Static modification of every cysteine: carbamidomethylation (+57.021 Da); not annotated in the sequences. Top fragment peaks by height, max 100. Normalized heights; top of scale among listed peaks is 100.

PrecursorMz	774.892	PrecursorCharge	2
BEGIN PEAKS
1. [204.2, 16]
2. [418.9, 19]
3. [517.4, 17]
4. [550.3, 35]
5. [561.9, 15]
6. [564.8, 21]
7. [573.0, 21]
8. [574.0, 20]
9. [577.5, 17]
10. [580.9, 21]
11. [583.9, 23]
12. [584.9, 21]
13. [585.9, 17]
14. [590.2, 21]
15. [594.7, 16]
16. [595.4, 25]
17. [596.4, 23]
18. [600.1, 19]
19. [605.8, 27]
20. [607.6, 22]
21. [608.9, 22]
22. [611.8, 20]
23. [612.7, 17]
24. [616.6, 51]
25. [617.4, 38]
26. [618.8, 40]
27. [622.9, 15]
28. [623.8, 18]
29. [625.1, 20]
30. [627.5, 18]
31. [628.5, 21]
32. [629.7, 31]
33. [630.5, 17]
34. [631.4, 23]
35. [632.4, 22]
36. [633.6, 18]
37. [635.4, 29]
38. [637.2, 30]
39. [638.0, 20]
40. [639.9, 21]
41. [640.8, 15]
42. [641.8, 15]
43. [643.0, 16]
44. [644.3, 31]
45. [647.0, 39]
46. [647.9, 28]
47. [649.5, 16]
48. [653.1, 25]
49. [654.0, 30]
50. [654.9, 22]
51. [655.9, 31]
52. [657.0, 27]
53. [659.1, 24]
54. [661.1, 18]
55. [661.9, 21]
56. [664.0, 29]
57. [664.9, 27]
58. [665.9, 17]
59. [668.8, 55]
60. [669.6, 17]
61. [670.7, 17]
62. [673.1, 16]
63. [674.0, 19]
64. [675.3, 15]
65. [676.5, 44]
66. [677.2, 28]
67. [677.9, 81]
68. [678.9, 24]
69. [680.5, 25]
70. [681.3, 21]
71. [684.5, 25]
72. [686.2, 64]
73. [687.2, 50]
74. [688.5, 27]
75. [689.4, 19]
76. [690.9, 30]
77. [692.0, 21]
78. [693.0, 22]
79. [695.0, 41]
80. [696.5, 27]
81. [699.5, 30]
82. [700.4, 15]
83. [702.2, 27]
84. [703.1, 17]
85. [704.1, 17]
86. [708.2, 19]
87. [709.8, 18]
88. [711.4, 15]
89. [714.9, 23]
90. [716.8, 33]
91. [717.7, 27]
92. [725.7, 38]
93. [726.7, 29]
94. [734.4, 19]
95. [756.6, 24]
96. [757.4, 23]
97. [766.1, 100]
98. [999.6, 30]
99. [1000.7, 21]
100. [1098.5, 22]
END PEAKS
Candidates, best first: {"EIAHVHAEKGQSDK": "highly likely, 90%"}
Chemical formula: C65H105N21O23
Monoisotopic mass: 1547.7692 Da
Bonds covered: 4 of 13
Source protein: Armadillo-like helical domain-containing protein 4 (ARMH4, Q86TY3)
Residues: 36-49
Precursor neutral mass: 1547.769 Da
Fragment annotation:
550.3 b5
618.8 y11++
644.3 b12++ or y6-H2O
654.0 y12++
766.1 precursor-H2O++
999.6 y9
1000.7 y9 isotope
1098.5 y10

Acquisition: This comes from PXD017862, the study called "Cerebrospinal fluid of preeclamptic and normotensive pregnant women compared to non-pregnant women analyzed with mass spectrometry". Organism of origin: Homo sapiens. The sample: material: cerebrospinal fluid; clinical group: preeclampsia. The sample was digested using trypsin. Acquired on Orbitrap Fusion Lumos. Fragment masses are of low resolution, good to about 0.5 m/z.